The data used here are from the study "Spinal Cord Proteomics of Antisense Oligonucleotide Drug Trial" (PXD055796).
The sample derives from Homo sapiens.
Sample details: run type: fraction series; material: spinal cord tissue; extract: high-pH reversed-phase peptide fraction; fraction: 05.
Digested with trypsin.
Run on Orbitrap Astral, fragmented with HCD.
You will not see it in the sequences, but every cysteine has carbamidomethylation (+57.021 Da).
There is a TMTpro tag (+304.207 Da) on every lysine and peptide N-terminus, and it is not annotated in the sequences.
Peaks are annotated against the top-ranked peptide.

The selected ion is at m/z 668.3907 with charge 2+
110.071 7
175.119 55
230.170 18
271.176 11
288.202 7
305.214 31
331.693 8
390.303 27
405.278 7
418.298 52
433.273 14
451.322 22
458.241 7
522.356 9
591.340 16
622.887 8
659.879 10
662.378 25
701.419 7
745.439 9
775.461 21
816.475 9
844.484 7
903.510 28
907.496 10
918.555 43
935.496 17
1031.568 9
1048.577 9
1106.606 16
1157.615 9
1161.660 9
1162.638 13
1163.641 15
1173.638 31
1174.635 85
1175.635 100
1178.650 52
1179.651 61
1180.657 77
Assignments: 175.119 [y1], 288.202 [y2], 745.439 [y6], 816.475 [y7], 903.510 [y8], 433.273 [b1], 591.340 [b3], 662.378 [b4], 775.461 [b5], 935.496 [b6], 1048.577 [b7], 1161.660 [b8], 271.176 [y2-NH3], 405.278 [a1], 907.496 [a6], 659.879 [parent-NH3++], 458.241 [int ALCL], 305.214 [intact tag]
Candidate peptides:
1. QSAALCLLR	very strong, 99%
Formula: C51[13C]7H103N15[15N]2O16S
Backbone bonds with an ion: 8 of 8
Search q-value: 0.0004
Precursor neutral mass: 1334.767 Da